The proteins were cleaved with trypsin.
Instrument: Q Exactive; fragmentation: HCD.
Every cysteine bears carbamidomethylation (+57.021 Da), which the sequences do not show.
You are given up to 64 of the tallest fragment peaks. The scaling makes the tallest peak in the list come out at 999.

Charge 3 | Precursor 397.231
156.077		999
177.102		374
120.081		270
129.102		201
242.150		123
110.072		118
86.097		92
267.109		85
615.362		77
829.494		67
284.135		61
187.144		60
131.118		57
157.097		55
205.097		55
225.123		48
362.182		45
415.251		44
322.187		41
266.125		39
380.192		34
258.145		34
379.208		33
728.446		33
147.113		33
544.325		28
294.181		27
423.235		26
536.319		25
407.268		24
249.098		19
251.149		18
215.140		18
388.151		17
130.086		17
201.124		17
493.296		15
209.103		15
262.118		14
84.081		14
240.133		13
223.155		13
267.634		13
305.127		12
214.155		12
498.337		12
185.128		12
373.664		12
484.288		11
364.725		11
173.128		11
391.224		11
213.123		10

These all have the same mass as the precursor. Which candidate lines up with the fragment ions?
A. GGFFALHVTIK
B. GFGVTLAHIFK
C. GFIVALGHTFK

Answer: B
Tally of matched b and y ions: 2 for A, 12 for B and 4 for C.

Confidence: high, 90%
Peak assignments:
imm K-17 84.08
imm L/I 86.10
imm H 110.07
imm F 120.08
y1-18 129.10
y1-17 130.09
y1 147.11
a2 177.10
b2 205.10
int. GVT-18 240.13
int. GVT 258.15
b3 262.12
y2 294.18
int. LAH 322.19
y6^2 364.73
prec-18^3 391.22
y3 407.27
y7^2 415.25
int. TLAH 423.24
y9-18^2 484.29
y9^2 493.30
y4 544.33
y5 615.36
y6 728.45
y7 829.49